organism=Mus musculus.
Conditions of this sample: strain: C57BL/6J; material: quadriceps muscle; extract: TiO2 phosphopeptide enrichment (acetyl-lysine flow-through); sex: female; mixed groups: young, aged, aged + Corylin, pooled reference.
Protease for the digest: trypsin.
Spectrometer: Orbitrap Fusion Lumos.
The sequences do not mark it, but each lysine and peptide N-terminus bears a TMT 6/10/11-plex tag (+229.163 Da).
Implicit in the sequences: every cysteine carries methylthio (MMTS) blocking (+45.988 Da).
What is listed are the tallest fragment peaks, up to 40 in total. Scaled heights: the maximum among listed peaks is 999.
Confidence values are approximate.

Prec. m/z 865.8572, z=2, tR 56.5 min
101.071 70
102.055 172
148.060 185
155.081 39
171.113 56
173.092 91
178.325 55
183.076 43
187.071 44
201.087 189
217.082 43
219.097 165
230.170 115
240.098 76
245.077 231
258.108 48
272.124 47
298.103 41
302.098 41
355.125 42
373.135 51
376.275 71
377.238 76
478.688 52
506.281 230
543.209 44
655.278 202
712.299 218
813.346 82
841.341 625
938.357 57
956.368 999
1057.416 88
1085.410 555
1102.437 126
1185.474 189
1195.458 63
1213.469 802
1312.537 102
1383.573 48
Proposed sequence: FECGEDEQVAEAE - secure, 99%
Modified residues: only the fixed ones
Elemental formula: C68[13C]4H108N15[15N]O29S2
Calculated mass: 1729.7014 Da
Explained intensity: 91%
Bonds covered: 12 of 12
Source protein: Elongation factor Ts, mitochondrial (Tsfm, Q9CZR8)
Location: 312-324
Organism: Mus musculus
Stretches of unproven order: none
Fragment matches:
- imm. Q, 101.07
- imm. E, 102.06
- y1, 148.06
- int VA, 171.11
- int GE, 187.07
- y2-H2O, 201.09
- int ED-CO, 217.08
- y2, 219.10
- tag ion, 230.17
- int EQ-H2O, 240.10
- int ED, 245.08
- int EQ, 258.11
- int AEA, 272.12
- int GED, 302.10
- int DEQ-H2O, 355.13
- int DEQ, 373.14
- b1, 377.24
- b2, 506.28
- b3, 655.28
- b4, 712.30
- a5, 813.35
- b5, 841.34
- b6-H2O, 938.36
- b6, 956.37
- a7, 1057.42
- b7, 1085.41
- a8, 1185.47
- b8-H2O, 1195.46
- b8, 1213.47
- b9, 1312.54
- b10, 1383.57